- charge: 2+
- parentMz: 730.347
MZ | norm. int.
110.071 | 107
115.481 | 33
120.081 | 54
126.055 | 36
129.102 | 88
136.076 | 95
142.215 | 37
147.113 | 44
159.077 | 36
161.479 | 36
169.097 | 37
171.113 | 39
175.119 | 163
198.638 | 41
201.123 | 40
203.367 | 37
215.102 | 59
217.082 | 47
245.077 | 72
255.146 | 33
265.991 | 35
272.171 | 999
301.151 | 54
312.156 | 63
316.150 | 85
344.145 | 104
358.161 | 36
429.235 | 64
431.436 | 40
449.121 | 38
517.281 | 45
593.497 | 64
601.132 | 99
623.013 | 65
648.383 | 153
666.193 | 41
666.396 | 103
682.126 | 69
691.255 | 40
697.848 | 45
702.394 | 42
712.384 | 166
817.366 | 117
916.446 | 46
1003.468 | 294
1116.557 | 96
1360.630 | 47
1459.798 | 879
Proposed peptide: VN[Deamidated]EISVEVDSDPR
Est. probability: 0.99
Elemental formula: C60H98N16O26 | Monoisotopic mass: 1458.6838 Da | Share of listed intensity explained: 45% | Observed mass: 1458.679 Da | Order taken from the database: E7-D11
Peaks accounted for: y2 272.171, y9 1003.468, y1 175.119, y7 817.366, b3 344.145, y10 1116.557, a3 316.150, internal N[Deamidated]E 245.077, internal EISV 429.235, b2 215.102, y12 1360.630, internal N[Deamidated]E-CO 217.082, y8 916.446, internal IS 201.123, internal N[Deamidated]EI 358.161, y2-NH3 255.146

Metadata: The sample was obtained from Homo sapiens. Sample details: strain: HEK293T; material: cell lysate pulldown; extract: neutravidin affinity pulldown. Enzyme used for proteolysis: trypsin. Measurements were performed with Orbitrap Exploris 480 as the instrument. Where isotope peaks gave a fragment's charge, it was converted to its singly charged m/z.